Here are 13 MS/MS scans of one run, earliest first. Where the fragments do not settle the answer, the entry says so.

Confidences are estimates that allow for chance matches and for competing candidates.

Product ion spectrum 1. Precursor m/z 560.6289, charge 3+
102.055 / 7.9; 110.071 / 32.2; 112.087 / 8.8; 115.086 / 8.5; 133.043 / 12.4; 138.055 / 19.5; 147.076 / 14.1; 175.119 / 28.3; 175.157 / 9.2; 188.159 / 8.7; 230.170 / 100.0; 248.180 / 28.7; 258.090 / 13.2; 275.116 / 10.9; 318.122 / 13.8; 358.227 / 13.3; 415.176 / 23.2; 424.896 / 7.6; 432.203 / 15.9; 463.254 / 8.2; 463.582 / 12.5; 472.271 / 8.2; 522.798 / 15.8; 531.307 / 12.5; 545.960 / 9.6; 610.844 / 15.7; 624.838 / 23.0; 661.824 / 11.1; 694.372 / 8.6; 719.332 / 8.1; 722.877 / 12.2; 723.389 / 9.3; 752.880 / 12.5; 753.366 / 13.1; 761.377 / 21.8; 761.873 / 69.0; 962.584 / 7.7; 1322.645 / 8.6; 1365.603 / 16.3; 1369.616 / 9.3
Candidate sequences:
1. [+229.1629]-QGGSC[+57.0215]ATK[+229.1629]PC[+57.0215]R, probability 99%
Explained intensity: 40%
Backbone bonds with an ion: 5 of 10
Measured neutral mass: 1678.865 Da
Order not shown by the fragments: S4-C5, A6-K8, P9-C10
Matched peaks:
175.119  y1+
432.203  y3+
1322.645  y10+
661.824  y10++
358.227  b1+
472.271  b3+
719.332  b5+
624.838  b8++
318.122  y2-NH3+
415.176  y3-NH3+
112.087  immonium R-NH3
133.043  immonium C(cam)
230.170  cleaved tag

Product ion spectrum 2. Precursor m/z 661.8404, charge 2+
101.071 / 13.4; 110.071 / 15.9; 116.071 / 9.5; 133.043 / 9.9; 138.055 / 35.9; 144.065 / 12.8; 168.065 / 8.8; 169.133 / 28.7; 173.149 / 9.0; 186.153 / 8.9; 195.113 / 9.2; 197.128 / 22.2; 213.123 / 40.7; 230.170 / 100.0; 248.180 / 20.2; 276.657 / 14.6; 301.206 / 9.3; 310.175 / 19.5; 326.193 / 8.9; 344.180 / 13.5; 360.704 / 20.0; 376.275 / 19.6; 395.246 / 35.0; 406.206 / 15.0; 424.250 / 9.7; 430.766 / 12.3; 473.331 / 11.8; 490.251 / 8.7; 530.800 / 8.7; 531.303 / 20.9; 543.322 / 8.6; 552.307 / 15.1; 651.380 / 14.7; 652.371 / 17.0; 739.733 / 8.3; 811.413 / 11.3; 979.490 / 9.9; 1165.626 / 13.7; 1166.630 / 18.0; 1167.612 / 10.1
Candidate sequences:
1. [+229.1629]-GHQVC[+57.0215]PAPVE, probability 99%
Explained intensity: 34%
Backbone bonds with an ion: 5 of 9
Measured neutral mass: 1321.666 Da
Order not shown by the fragments: G1-H2, P6-A7, P8-E10
Matched peaks:
344.180  y3+
424.250  b2+
552.307  b3+
651.380  b4+
811.413  b5+
406.206  b5++
979.490  b7+
490.251  b7++
101.071  immonium Q
110.071  immonium H
133.043  immonium C(cam)
230.170  cleaved tag

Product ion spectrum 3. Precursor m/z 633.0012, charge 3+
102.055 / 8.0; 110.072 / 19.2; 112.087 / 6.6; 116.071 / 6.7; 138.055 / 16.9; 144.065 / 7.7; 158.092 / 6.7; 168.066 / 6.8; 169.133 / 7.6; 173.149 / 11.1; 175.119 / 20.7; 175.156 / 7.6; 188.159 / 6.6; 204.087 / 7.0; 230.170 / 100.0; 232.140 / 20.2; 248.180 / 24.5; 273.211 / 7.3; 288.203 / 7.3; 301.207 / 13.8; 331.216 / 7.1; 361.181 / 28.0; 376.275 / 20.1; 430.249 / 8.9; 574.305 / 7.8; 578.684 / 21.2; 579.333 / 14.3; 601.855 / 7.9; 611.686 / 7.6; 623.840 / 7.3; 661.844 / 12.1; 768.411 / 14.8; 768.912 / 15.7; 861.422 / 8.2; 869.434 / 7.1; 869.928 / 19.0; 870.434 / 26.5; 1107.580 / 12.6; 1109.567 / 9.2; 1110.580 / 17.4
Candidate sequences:
1. [+229.1629]-TNEPGK[+229.1629]YTADEGR as its M+1 isotope, probability 80%
2. something unlisted, probability 20%
Measured neutral mass: 1895.982 Da (M+1 peak)
Matched peaks:
175.119  y1+
232.140  y2+
361.181  y3+
661.844  y10++
331.216  b1+
574.305  b3+
768.411  b10++
158.092  y1-NH3+
102.055  immonium E
112.087  immonium R-NH3
230.170  cleaved tag
768.912  b10++ isotope

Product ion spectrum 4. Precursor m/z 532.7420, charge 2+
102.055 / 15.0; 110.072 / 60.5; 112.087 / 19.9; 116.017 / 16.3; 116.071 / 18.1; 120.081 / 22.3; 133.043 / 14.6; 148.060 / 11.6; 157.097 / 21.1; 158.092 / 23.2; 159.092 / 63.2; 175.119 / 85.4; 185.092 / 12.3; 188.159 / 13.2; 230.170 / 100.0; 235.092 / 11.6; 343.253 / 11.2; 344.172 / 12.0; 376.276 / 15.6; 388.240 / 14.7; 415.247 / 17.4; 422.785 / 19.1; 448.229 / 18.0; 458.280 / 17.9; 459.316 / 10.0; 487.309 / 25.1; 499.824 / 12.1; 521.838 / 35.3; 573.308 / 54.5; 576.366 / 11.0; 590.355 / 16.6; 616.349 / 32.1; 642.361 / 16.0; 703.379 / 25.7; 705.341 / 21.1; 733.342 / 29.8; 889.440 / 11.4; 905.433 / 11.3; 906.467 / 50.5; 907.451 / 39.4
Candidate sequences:
1. [+229.1629]-IDDC[+57.0215]PSE, probability 80%
2. something unlisted, probability 20%
Measured neutral mass: 1063.469 Da
Matched peaks:
148.060  y1+
235.092  y2+
343.253  b1+
458.280  b2+
573.308  b3+
733.342  b4+
705.341  a4+
102.055  immonium E
133.043  immonium C(cam)
230.170  cleaved tag

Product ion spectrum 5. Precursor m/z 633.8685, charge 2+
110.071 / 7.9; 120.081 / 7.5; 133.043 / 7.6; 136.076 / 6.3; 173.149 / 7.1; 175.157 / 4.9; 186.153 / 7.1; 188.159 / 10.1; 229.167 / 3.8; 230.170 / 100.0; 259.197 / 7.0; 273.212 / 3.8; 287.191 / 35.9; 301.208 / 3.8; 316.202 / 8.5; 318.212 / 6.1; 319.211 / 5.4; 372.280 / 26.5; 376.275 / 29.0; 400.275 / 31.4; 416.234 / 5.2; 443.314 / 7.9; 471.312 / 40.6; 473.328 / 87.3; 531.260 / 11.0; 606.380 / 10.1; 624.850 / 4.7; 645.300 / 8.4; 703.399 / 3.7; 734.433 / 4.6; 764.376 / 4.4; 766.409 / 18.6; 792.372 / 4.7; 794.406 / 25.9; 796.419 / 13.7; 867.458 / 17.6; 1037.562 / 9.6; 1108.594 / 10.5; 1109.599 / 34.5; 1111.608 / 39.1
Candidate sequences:
1. [+229.1629]-GIAYC[+57.0215]PK[+229.1629], probability 95%
Explained intensity: 67%
Backbone bonds with an ion: 5 of 6
Measured neutral mass: 1265.722 Da
Order not shown by the fragments: Y4-C5
Matched peaks:
376.275  y1+
473.328  y2+
796.419  y4+
867.458  y5+
287.191  b1+
400.275  b2+
471.312  b3+
794.406  b5+
259.197  a1+
372.280  a2+
443.314  a3+
766.409  a5+
133.043  immonium C(cam)
136.076  immonium Y
230.170  cleaved tag

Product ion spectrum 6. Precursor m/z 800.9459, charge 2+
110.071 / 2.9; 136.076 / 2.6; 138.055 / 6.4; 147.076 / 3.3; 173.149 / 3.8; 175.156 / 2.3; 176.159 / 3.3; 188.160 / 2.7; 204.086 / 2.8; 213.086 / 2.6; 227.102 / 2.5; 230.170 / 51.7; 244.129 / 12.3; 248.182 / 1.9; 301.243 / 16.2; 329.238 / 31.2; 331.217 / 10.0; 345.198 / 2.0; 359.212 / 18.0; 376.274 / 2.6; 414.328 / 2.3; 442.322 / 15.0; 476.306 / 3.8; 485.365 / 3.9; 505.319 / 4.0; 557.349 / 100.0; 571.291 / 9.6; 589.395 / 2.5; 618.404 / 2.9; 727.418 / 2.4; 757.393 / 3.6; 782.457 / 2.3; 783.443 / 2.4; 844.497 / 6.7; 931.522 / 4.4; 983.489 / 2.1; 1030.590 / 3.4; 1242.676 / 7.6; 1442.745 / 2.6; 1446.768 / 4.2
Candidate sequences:
1. [+229.1629]-EPDVSPEIK[+229.1629]E, probability 50%
2. [+229.1629]-EPDVSPELK[+229.1629]E, probability 50%
Measured neutral mass: 1599.877 Da
Matched peaks (first sequence):
505.319  y2+
618.404  y3+
844.497  y5+
931.522  y6+
1030.590  y7+
1242.676  y9+
359.212  b1+
571.291  b3+
757.393  b5+
983.489  b7+
727.418  b9++
331.217  a1+
230.170  cleaved tag

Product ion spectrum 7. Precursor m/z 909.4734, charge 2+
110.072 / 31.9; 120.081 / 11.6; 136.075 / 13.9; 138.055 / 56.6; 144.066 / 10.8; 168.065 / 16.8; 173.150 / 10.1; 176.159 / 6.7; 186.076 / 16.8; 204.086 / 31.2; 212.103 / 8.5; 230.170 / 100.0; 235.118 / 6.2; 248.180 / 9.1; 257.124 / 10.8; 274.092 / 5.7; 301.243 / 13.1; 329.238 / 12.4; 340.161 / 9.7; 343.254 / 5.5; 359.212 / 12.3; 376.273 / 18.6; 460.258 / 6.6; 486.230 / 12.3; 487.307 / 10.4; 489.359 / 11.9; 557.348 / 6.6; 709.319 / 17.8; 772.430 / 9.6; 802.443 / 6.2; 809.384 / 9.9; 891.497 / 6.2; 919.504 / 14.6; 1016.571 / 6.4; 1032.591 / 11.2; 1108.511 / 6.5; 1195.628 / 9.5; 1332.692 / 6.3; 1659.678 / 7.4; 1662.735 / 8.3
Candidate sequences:
1. [+229.1629]-VVETNFIYHPNQQ, probability 90%
Explained intensity: 44%
Backbone bonds with an ion: 6 of 12
Measured neutral mass: 1816.932 Da
Order not shown by the fragments: V2-E3, T4-N5, Y8-H9, P10-Q13
Matched peaks:
486.230  y4+
329.238  b1+
557.348  b3+
772.430  b5+
919.504  b6+
1032.591  b7+
257.124  y2-H2O+
301.243  a1+
340.161  int(PNQ)
110.072  immonium H
120.081  immonium F
136.075  immonium Y
230.170  cleaved tag

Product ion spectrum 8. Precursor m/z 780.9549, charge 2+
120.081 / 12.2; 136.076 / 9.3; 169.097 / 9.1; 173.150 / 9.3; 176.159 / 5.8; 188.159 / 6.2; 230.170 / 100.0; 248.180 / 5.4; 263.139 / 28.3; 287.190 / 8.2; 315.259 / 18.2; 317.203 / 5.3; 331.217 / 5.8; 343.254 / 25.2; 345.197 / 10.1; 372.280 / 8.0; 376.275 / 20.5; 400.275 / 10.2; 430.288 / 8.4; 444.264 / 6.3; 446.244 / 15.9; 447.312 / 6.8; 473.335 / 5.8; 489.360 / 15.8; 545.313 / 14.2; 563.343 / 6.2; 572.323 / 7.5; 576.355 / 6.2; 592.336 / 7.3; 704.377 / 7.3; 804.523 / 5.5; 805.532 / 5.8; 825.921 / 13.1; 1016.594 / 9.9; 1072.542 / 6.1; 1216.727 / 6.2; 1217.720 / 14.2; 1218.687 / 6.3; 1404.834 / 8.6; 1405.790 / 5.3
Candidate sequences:
1. [+229.1629]-ISN[+0.9840]GNIQDLK[+229.1629], probability 99%
Explained intensity: 45%
Backbone bonds with an ion: 5 of 9
Measured neutral mass: 1559.895 Da
Order not shown by the fragments: G4-D8
Matched peaks:
376.275  y1+
489.360  y2+
1016.594  y7+
343.254  b1+
430.288  b2+
545.313  b3+
1072.542  b8+
315.259  a1+
230.170  cleaved tag

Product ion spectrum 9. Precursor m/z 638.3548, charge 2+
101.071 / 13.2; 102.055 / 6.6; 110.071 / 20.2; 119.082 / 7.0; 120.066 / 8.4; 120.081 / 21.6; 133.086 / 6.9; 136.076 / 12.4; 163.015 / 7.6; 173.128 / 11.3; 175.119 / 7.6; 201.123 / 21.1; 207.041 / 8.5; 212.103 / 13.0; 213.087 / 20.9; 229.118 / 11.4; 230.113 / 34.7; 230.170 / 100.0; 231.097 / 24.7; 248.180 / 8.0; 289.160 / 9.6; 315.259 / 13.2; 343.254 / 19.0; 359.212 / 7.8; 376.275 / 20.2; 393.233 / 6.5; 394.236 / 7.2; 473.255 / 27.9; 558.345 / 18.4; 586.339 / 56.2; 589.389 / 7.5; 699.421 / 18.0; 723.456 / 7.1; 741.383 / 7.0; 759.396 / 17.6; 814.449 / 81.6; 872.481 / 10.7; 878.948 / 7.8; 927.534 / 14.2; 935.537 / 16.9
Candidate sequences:
1. [+229.1629]-ENIIDLTQT, probability 99%
Explained intensity: 60%
Backbone bonds with an ion: 7 of 8
Measured neutral mass: 1274.695 Da
Order not shown by the fragments: T7-Q8
Matched peaks:
120.066  y1+
359.212  b1+
473.255  b2+
586.339  b3+
699.421  b4+
814.449  b5+
927.534  b6+
102.055  y1-H2O+
230.113  y2-H2O+
231.097  y2-NH3+
558.345  a3+
201.123  int(ID-CO)
229.118  int(ID)
101.071  immonium Q
230.170  cleaved tag

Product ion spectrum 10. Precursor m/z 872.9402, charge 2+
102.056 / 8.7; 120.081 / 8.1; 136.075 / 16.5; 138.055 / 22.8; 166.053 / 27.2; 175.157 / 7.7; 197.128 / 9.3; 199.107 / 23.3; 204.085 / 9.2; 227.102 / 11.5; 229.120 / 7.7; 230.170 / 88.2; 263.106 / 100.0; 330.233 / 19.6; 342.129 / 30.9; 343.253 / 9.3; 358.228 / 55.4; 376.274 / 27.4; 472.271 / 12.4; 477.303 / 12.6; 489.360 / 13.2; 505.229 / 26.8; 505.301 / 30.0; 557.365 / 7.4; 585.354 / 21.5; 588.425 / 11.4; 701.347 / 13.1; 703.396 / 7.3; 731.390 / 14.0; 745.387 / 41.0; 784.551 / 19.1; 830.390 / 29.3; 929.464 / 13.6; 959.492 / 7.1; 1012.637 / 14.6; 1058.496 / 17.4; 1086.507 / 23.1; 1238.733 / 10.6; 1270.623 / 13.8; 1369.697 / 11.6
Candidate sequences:
1. [+229.1629]-C[+57.0215]DPVEVELDNQVV, probability 60%
2. something unlisted, probability 40%
Measured neutral mass: 1743.866 Da
Matched peaks:
505.229  b2+
701.347  b4+
830.390  b5+
929.464  b6+
1058.496  b7+
102.056  immonium E
230.170  cleaved tag

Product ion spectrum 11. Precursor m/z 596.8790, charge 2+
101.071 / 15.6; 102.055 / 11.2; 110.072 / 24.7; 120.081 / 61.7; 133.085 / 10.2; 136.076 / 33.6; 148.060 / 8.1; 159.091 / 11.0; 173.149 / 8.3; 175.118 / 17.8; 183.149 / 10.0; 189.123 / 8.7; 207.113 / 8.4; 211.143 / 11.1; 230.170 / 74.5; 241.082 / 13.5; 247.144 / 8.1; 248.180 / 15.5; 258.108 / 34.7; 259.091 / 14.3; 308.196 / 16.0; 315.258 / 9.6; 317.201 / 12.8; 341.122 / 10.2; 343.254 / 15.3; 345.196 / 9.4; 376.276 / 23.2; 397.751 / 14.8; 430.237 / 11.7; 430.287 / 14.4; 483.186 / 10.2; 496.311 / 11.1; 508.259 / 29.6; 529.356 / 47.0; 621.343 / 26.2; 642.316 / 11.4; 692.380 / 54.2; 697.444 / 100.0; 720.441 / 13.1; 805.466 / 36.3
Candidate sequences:
1. [+229.1629]-SIVPAPPLVA, probability 98%
Explained intensity: 32%
Backbone bonds with an ion: 5 of 9
Measured neutral mass: 1191.743 Da
Order not shown by the fragments: P4-A5, P6-L8, V9-A10
Matched peaks:
189.123  y2+
496.311  y5+
317.201  b1+
430.287  b2+
529.356  b3+
697.444  b5+
308.196  int(PPL)
230.170  cleaved tag

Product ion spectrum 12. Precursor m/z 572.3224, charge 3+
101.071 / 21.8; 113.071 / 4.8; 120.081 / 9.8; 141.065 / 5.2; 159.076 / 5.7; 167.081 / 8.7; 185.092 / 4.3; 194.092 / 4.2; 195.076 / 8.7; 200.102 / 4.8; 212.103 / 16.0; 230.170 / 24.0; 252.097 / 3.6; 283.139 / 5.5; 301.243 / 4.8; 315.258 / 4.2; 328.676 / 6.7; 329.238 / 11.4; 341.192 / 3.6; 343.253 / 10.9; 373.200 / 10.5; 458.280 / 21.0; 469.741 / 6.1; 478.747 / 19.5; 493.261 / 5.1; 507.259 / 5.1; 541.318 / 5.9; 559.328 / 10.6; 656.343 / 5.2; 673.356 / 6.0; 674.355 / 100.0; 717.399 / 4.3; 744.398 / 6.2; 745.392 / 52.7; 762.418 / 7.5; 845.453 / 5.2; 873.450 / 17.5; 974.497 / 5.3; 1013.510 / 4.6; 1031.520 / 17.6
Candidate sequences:
1. [+229.1629]-VETDAQTGLPSVVLG, probability 90%
Explained intensity: 70%
Backbone bonds with an ion: 8 of 14
Measured neutral mass: 1713.945 Da
Order not shown by the fragments: L9-G15
Matched peaks:
329.238  b1+
458.280  b2+
559.328  b3+
674.355  b4+
745.392  b5+
873.450  b6+
974.497  b7+
1031.520  b8+
541.318  b3-H2O+
656.343  b4-H2O+
1013.510  b8-H2O+
301.243  a1+
717.399  a5+
845.453  a6+
141.065  int(TG-H2O)
159.076  int(TG)
167.081  int(PS-H2O)
185.092  int(PS)
200.102  int(AQ)
101.071  immonium Q
230.170  cleaved tag

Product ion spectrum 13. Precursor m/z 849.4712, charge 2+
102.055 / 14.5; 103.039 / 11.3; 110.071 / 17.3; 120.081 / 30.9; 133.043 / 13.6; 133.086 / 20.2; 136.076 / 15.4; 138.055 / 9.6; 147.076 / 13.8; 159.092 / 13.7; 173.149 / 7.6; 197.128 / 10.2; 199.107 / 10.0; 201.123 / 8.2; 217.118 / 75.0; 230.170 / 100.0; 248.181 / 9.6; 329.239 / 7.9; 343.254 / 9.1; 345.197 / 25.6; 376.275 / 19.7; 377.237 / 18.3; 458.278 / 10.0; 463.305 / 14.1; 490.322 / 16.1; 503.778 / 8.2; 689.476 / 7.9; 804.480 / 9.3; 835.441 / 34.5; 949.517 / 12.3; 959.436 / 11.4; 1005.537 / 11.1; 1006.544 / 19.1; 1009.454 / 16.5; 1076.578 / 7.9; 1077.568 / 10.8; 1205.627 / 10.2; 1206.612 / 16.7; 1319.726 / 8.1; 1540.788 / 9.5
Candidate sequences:
1. [+229.1629]-DISSFDDLISK[+229.1629], probability 99%
Explained intensity: 32%
Backbone bonds with an ion: 5 of 10
Measured neutral mass: 1696.928 Da
Order not shown by the fragments: S3-D7
Matched peaks:
376.275  y1+
463.305  y2+
689.476  y4+
345.197  b1+
458.278  b2+
1009.454  b7+
120.081  immonium F
230.170  cleaved tag

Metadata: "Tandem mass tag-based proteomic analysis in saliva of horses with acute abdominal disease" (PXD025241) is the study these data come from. This one is from Equus caballus. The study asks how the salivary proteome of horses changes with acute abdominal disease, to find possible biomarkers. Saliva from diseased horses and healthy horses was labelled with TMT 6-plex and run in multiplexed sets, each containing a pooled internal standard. Sample details: material: saliva; mixed conditions: acute abdominal disease and healthy horses with pooled internal standard. The digesting enzyme was trypsin. These spectra were measured on Q Exactive Plus.